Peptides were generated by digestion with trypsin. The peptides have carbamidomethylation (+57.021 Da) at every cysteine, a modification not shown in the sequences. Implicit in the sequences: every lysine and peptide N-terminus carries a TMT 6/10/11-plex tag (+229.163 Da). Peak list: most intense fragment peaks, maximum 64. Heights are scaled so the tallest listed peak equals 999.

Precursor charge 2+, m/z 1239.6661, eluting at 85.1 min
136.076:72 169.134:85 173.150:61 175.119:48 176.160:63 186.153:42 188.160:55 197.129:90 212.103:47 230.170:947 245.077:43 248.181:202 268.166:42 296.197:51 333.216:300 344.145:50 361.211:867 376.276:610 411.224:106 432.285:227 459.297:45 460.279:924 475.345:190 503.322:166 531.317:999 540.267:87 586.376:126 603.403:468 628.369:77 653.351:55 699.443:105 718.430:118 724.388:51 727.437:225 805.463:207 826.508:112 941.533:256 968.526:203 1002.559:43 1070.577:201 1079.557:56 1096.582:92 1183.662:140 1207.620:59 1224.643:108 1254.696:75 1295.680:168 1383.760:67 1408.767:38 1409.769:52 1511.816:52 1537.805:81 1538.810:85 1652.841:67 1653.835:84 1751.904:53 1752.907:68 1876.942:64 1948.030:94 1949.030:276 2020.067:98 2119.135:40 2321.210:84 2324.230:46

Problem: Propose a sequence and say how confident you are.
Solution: MVAPVVDEIAQQYSDQVK
Confidence: high, 99%
Other possibilities: none

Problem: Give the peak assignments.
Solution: 376.276 -> y1+ +K, 475.345 -> y2+ +V, 603.403 -> y3+ +Q, 718.430 -> y4+ +D, 805.463 -> y5+ +S, 968.526 -> y6+ +Y, 1096.582 -> y7+ +Q, 1224.643 -> y8+ +Q, 1295.680 -> y9+ +A, 1408.767 -> y10+ +I, 1537.805 -> y11+ +E, 1652.841 -> y12+ +D, 1751.904 -> y13+ +V, 1948.030 -> y15+ +PV, 361.211 -> b1+ +M, 460.279 -> b2+ +V, 531.317 -> b3+ +A, 628.369 -> b4+ +P, 727.437 -> b5+ +V, 826.508 -> b6+ +V, 941.533 -> b7+ +D, 1070.577 -> b8+ +E, 1183.662 -> b9+ +I, 1254.696 -> b10+ +A, 586.376 -> y3-NH3+, 1079.557 -> y7-NH3+, 1207.620 -> y8-NH3+, 333.216 -> a1+, 432.285 -> a2+, 503.322 -> a3+, 699.443 -> a5+, 169.134 -> internal-PV-CO, 197.129 -> internal-PV, 245.077 -> internal-DE, 268.166 -> internal-VAP, 296.197 -> internal-PVV, 344.145 -> internal-VDE, 411.224 -> internal-PVVD, 540.267 -> internal-PVVDE, 653.351 -> internal-PVVDEI, 136.076 -> imm Y, 230.170 -> whole tag, 1409.769 -> y10+ 13C, 1538.810 -> y11+ 13C, 1653.835 -> y12+ 13C, 1752.907 -> y13+ 13C

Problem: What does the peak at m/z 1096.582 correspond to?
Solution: m/z 1096.582 is y7+: the last 7 residues (QYSDQVK), charge 1+.